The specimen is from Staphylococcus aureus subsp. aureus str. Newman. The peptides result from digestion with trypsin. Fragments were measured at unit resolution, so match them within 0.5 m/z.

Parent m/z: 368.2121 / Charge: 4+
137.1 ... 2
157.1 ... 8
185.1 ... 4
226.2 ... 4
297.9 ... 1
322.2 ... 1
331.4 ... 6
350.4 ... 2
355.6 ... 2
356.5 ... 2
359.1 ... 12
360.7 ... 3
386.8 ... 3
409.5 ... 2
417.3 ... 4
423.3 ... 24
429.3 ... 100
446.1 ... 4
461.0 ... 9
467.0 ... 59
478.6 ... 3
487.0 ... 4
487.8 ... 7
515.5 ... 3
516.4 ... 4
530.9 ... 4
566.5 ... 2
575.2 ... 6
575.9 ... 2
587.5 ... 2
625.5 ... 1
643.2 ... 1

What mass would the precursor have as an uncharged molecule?
Neutral mass: 1468.819 Da; formula: (m/z − 1.00728) × 4.

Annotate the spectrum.
226.2 y2; 331.4 y6²⁺; 575.2 y10²⁺; 429.3 y11³⁺; 467.0 y12³⁺; 185.1 b2; 423.3 y11-H2O³⁺; 157.1 a2

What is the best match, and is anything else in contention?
{"AIK[Label:13C(6)15N(2)]EETELGK[Label:13C(6)15N(2)]EAK[Label:13C(6)15N(2)]": "99%"}